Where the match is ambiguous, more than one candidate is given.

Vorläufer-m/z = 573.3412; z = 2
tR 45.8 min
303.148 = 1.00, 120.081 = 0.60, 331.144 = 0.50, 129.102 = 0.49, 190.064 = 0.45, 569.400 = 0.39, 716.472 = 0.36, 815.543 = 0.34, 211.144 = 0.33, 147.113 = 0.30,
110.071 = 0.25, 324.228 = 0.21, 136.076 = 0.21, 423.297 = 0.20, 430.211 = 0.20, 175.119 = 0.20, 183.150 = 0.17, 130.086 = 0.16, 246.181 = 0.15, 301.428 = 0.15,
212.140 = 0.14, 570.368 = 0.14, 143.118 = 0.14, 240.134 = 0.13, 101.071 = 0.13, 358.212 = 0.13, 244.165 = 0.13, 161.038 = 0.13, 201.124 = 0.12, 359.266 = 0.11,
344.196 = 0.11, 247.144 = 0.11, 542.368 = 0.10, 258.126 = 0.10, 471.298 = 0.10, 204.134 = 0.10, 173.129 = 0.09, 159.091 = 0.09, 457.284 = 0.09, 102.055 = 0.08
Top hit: [Carbamidomethyl]-C[Carbamidomethyl]LVFPLIVK, 0.65; else something else, 0.35
Measured neutral mass: 1144.668 Da
Labelled peaks: 120.081 imm(F) | 129.102 y1-H2O+ | 130.086 y1-NH3+ | 147.113 y1+ | 183.150 internal PL-CO | 190.064 a1+ | 211.144 internal PL | 246.181 y2+ | 247.144 internal VF | 303.148 a2+ | 324.228 internal PLI | 331.144 b2+ | 344.196 internal VFP | 358.212 internal FPL | 359.266 y3+ | 423.297 internal PLIV | 430.211 b3+ | 457.284 internal LVFP | 471.298 internal FPLI | 569.400 y5+ | 716.472 y6+ | 815.543 y7+

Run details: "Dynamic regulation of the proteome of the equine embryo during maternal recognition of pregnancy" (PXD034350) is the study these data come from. The sample derives from Equus caballus. The study examines how the proteome and transcriptome of the equine embryo change during maternal recognition of pregnancy. Embryos were collected by uterine flushing from mares on days 10 to 13 after ovulation, and proteins were compared mainly between small (≤5 mm) and large (≥7 mm) embryos. Digestion enzyme: trypsin. Mass spectrometer Q Exactive HF, fragmentation HCD.